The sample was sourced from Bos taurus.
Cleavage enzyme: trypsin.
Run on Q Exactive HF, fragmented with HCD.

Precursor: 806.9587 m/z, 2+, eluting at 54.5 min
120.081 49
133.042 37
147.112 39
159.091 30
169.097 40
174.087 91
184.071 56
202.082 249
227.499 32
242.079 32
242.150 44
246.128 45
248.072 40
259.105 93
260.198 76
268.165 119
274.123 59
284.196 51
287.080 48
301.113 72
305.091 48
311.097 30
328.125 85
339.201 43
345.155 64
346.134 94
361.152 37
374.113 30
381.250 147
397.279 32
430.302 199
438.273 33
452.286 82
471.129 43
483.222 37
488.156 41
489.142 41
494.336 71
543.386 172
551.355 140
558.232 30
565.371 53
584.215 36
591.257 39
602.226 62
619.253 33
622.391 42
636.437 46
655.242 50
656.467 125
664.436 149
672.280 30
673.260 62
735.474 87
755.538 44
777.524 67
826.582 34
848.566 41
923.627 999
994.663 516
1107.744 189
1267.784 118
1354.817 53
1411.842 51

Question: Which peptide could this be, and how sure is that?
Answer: NSGSC(cam)LAPAVIIGLLK
Assignment confidence: 99%

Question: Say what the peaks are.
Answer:
133.042  imm(C(cam))
147.112  y1
169.097  int AP
174.087  a2
184.071  b2-H2O
202.082  b2
242.079  b3-NH3
246.128  int C(cam)L-CO
248.072  int SC(cam)
259.105  b3
260.198  y2
268.165  int PAV
274.123  int C(cam)L
284.196  int AVI
287.080  int GSC(cam)-H2O
305.091  int GSC(cam)
328.125  b4-H2O
339.201  int APAV
346.134  b4
361.152  int SC(cam)L
381.250  int PAVI
397.279  int AVII
430.302  y4
488.156  b5-H2O
489.142  b5-NH3
494.336  int PAVII
543.386  y5
551.355  int PAVIIG
591.257  a6
602.226  b6-NH3
619.253  b6
656.467  y6
672.280  b7-H2O
673.260  b7-NH3
755.538  y7
826.582  y8
923.627  y9
994.663  y10
1107.744  y11
1267.784  y12
1354.817  y13
1411.842  y14

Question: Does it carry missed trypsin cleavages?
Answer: None were missed.

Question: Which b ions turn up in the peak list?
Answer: b2, b3, b4 and b6.

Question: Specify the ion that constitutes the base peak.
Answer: The peak at m/z 923.627 belongs to y9, i.e. the last 9 residues (PAVIIGLLK), charge 1+.